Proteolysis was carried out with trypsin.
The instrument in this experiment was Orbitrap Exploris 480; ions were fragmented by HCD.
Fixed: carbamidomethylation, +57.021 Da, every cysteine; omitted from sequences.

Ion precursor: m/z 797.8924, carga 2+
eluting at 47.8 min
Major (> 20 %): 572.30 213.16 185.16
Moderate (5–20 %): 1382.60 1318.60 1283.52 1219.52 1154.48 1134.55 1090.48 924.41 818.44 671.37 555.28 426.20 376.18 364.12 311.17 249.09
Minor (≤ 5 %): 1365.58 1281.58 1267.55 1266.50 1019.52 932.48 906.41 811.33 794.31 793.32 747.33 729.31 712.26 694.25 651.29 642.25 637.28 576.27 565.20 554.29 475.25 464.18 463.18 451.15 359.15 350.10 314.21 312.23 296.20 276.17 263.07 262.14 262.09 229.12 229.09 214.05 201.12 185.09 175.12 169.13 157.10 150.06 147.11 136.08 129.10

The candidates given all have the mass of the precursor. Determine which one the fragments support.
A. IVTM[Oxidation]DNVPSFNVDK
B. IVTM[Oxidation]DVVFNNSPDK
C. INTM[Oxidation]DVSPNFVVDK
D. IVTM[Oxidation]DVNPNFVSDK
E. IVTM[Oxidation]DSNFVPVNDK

E

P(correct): 0.99
Marked peaks: y1 147.11, y2 262.14, y3 376.18, y4 475.25, y5 572.30, y6 671.37, y7 818.44, y8 932.48, y9 1019.52, y10 1134.55, y11 1281.58, b2 213.16, b3 314.21, b5 576.27, b8 924.41, y1-H2O 129.10, y3-NH3 359.15, y5-H2O 554.29, y5-NH3 555.28, y12-NH3 1365.58, b3-H2O 296.20, b8-H2O 906.41, a2 185.16, internal VT 201.12, internal TM[Oxidation] 249.09, internal M[Oxidation]D 263.07, internal PVN 311.17, internal M[Oxidation]DS 350.10, internal TM[Oxidation]D 364.12, internal PVND 426.20, internal TM[Oxidation]DS 451.15, internal VTM[Oxidation]D 463.18, internal DSNF 464.18